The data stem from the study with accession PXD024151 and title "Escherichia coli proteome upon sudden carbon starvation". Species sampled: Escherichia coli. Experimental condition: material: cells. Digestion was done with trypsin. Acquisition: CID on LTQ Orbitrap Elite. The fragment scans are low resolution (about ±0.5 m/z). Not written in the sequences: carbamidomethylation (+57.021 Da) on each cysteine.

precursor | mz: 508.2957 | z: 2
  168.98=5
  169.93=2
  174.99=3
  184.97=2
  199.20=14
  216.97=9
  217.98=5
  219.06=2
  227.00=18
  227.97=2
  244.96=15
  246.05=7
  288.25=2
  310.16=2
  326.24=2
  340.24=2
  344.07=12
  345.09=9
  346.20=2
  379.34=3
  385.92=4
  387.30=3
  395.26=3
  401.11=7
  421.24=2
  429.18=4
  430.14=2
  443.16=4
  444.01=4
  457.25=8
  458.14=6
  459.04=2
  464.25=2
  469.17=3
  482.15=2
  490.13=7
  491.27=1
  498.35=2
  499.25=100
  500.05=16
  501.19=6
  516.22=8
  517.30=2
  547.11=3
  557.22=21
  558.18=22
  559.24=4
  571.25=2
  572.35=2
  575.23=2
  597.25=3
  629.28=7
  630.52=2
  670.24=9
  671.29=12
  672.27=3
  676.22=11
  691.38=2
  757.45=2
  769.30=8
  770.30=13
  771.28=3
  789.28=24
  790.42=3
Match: EEKLDILR, probability 0.99
Modified residues: none | Calculated mass: 1014.5710 Da | Mass error: +5.8 ppm | From protein: Metalloprotease TldD (tldD, P0AGG8) | Position in protein: 132-139 | Organism: Escherichia coli | Measured neutral mass: 1014.577 Da | Residues whose order the peaks leave open: E1-K3
Matched peaks: 174.99: y1; 288.25: y2; 401.11: y3; 499.25: precursor-H2O(2+); 516.22: y4; 517.30: y4 iso1; 597.25: b5-H2O; 629.28: y5